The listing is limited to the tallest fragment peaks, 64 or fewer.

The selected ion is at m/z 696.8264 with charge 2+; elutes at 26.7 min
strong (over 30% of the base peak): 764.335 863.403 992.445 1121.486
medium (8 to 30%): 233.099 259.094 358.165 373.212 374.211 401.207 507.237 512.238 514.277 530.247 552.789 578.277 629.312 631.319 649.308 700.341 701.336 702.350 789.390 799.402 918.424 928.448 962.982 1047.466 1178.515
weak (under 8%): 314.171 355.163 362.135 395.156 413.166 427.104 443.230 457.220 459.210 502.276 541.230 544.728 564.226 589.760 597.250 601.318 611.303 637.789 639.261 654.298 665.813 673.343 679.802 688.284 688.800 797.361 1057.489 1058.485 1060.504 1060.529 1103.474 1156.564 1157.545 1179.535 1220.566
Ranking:
1. TLMEESAEQAQR: near certain
Elemental formula: C55H93N17O23S
Monoisotopic mass: 1391.6351 Da
Explained intensity: 21%
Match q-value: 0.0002
Neutral mass: 1391.638 Da
Order not shown by the fragments: T1-L2, A10-R12
Identified fragments: y3 (374.211), b4-H2O (457.220), y4 (502.276), y10²⁺ (589.760), y5 (631.319), y11-NH3²⁺ (637.789), y6 (702.350), y7 (789.390), y8 (918.424), y9 (1047.466), y10 (1178.515)

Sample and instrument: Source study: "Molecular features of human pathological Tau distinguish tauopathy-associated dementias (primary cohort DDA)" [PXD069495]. The biological source of the sample is Homo sapiens. The sample: material: cerebral cortex; clinical group: chronic traumatic encephalopathy; extract: sarkosyl-insoluble fraction. Proteolytic enzyme: trypsin. Mass spectrometer: timsTOF Pro.